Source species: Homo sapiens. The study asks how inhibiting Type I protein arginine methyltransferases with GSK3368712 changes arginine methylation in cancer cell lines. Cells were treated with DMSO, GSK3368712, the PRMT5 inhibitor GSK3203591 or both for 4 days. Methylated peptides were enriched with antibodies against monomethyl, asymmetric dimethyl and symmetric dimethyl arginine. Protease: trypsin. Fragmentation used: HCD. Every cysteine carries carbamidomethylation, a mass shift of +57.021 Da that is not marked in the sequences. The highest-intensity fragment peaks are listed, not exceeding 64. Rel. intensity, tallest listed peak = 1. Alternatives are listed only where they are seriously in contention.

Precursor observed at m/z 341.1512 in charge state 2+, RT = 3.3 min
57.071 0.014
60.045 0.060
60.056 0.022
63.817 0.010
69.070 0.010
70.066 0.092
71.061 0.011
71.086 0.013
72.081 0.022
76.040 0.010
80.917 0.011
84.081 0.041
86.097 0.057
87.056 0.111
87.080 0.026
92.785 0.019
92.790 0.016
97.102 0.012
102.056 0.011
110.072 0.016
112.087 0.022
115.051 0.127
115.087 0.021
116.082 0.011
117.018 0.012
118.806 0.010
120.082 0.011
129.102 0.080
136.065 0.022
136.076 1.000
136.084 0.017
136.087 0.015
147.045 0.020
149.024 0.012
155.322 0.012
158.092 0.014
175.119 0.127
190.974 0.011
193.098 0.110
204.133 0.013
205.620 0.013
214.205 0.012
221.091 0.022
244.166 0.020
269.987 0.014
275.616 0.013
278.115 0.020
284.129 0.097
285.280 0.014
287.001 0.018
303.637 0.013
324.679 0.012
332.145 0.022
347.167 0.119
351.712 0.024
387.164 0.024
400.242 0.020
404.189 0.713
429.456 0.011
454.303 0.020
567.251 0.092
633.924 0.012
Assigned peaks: y1 at 175.119 | y3 at 347.167 | y4 at 404.189 | y5 at 567.251 | y5++ at 284.129 | b2 at 115.051 | b3 at 278.115 | y1-NH3 at 158.092 | y4-NH3 at 387.164 | y5-NH3++ at 275.616 | y6-H2O++ at 303.637 | a2 at 87.056 | prec-H2O++ at 332.145 | internal GY-CO at 193.098 | internal GY at 221.091 | Imm-R-NH3 at 112.087 | Imm-Y at 136.076
Peptide call: GGYGGDR, probability 0.70